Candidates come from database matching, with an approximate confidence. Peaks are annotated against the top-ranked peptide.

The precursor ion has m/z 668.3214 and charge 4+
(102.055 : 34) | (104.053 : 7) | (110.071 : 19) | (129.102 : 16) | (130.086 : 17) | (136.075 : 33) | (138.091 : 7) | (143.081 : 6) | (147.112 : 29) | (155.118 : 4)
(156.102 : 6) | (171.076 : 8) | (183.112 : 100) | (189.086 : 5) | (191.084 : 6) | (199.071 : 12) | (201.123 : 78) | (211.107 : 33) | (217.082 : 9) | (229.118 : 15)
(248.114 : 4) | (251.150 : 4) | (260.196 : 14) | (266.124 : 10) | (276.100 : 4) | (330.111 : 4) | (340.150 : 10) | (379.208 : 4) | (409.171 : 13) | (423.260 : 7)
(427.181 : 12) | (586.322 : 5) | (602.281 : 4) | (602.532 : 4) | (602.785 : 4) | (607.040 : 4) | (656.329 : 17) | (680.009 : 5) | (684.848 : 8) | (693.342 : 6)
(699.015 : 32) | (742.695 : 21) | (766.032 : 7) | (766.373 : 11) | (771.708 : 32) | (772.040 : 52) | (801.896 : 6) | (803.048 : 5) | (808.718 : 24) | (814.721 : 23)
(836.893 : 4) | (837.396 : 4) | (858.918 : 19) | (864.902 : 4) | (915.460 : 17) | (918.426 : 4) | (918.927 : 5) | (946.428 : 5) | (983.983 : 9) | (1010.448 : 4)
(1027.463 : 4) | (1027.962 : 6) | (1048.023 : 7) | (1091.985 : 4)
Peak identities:
147.112  y1
260.196  y2
423.260  y3
586.322  y4
684.848  y11²⁺
766.373  y12²⁺
801.896  y13²⁺
858.918  y14²⁺
915.460  y15²⁺
983.983  y16²⁺
656.329  y16³⁺
680.009  y17³⁺
1048.023  y18²⁺
699.015  y18³⁺
742.695  y19³⁺
771.708  y20³⁺
814.721  y21³⁺
229.118  b2
129.102  y1-H2O
130.086  y1-NH3
211.107  b2-H2O
340.150  b3-H2O
427.181  b4-H2O
102.055  a1
201.123  a2
171.076  internal ST-H2O
189.086  internal ST
199.071  internal ES-H2O
217.082  internal ES
251.150  internal HL
266.124  internal GAH
276.100  internal SMG
379.208  internal GAHL
104.053  Imm-M
110.071  Imm-H
136.075  Imm-Y
772.040  y20³⁺ 13C
ID: EVESMGAHLNAYSTREHTAYYIK - 99%
Modifications: none | Precursor mass error: +0.8 ppm | Protein match: Cytochrome b-c1 complex subunit 1, mitochondrial (UQCRC1, P31930) | Residues: 112-134 | Organism: Homo sapiens

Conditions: The sample derives from Homo sapiens. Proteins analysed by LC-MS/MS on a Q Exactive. The proteins underwent trypsin digestion. How were the ions fragmented? By HCD.